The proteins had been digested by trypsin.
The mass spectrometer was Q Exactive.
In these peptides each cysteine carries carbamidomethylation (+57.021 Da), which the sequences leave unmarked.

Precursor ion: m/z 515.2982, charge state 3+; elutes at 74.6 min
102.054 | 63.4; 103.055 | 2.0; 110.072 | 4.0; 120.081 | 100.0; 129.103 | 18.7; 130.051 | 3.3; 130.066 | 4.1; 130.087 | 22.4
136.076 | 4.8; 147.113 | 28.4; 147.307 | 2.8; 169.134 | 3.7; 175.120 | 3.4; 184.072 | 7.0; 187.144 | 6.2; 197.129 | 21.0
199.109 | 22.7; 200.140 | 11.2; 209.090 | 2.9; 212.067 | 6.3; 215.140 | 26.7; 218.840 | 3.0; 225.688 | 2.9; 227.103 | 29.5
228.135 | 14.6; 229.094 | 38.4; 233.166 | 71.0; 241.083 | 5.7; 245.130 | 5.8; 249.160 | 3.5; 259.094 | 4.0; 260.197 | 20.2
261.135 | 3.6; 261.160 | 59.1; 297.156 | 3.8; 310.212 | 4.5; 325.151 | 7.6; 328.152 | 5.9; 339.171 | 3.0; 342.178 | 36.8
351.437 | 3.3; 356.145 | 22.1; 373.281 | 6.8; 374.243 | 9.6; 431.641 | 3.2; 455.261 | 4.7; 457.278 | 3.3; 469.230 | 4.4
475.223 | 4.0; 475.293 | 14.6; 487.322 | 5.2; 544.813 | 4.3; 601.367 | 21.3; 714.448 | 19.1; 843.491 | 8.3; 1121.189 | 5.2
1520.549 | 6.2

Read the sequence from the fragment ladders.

The neutral mass of the precursor (m/z 515.2982, 3+) is 1542.873 Da.

For the y series, read from the C-terminus and start from water plus a proton (19.018):
y1 147.113: +128.095 = K
y2 260.197: +113.084 = L/I
y3 373.281: +113.084 = L/I
y4 487.322: +114.041 = N
y5 601.367: +114.045 = N
y6 714.448: +113.081 = L/I
y7 843.491: +129.043 = E
Interval from the last y ion to the full peptide (MH+): 700.39 = an open gap

b series | from N-terminus | start H+ (1.007):
b2 261.160: +260.153 = perhaps F + L/I (order unknown)
b3 374.243: +113.083 = L/I
b4 475.293: +101.050 = T

Across the two ladders, b 475.293 to the complement of y 843.491: 226.10 = perhaps E + P (order unknown)

Result: {260.153}LT{226.10}ELNNLLK, incomplete where a mass is shown. Mass does not tell L from I, so L stands for either.

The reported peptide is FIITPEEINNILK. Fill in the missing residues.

Gap 260.153 -> FI (260.152)
Gap 226.10 -> PE (226.095)
Peptide mass: 1542.866 Da (calculated).

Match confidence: very strong, 99%
Fragment annotation:
* 102.05 = immonium E
* 120.08 = immonium F
* 129.10 = y1-H2O
* 130.09 = y1-NH3
* 147.11 = y1
* 187.14 = y3²⁺
* 197.13 = internal IT-H2O
* 199.11 = internal TP
* 200.14 = internal IN-CO
* 209.09 = internal PE-H2O
* 215.14 = internal IT
* 227.10 = internal PE
* 228.14 = internal IN
* 229.09 = internal NN
* 233.17 = a2
* 241.08 = internal EE-H2O
* 259.09 = internal EE
* 260.20 = y2
* 261.16 = b2
* 328.15 = internal TPE
* 342.18 = internal INN
* 356.15 = internal PEE
* 373.28 = y3
* 374.24 = b3
* 455.26 = internal INNI
* 457.28 = b4-H2O
* 469.23 = internal PEEI
* 475.29 = b4
* 487.32 = y4
* 601.37 = y5
* 714.45 = y6
* 843.49 = y7